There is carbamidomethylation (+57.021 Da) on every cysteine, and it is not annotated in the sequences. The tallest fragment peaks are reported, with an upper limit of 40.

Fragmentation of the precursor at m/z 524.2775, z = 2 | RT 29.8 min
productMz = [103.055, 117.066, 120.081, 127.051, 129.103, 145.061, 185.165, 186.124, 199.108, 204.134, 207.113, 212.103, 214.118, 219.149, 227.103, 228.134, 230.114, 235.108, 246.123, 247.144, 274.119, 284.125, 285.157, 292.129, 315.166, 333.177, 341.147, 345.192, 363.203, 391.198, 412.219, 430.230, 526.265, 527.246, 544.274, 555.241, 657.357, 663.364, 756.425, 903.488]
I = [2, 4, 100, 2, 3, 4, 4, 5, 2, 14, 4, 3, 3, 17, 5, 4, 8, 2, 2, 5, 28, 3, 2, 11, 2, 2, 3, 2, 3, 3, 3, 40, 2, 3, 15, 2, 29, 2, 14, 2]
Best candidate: GSFVINPEGK
Certainty: almost certain, 99%
Error: +0.8 ppm
Order not fixed by the main ion series: G1-S2, G9-K10
Matched peaks: 204.134 = y2, 333.177 = y3, 430.230 = y4, 544.274 = y5, 657.357 = y6, 756.425 = y7, 903.488 = y8, 145.061 = b2, 292.129 = b3, 391.198 = b4, 129.103 = y1-H2O, 186.124 = y2-H2O, 315.166 = y3-H2O, 412.219 = y4-H2O, 526.265 = y5-H2O, 527.246 = y5-NH3, 127.051 = b2-H2O, 274.119 = b3-H2O, 117.066 = a2, 363.203 = a4, 199.108 = internal-PE-CO, 207.113 = internal-SF-CO, 212.103 = internal-NP, 219.149 = internal-FV-CO, 227.103 = internal-PE, 228.134 = internal-IN, 235.108 = internal-SF, 247.144 = internal-FV, 284.125 = internal-PEG, 341.147 = internal-NPE, 120.081 = Imm-F

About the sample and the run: Digestion was done with trypsin. Mass spectrometer: Q Exactive HF. Fragmentation method: HCD.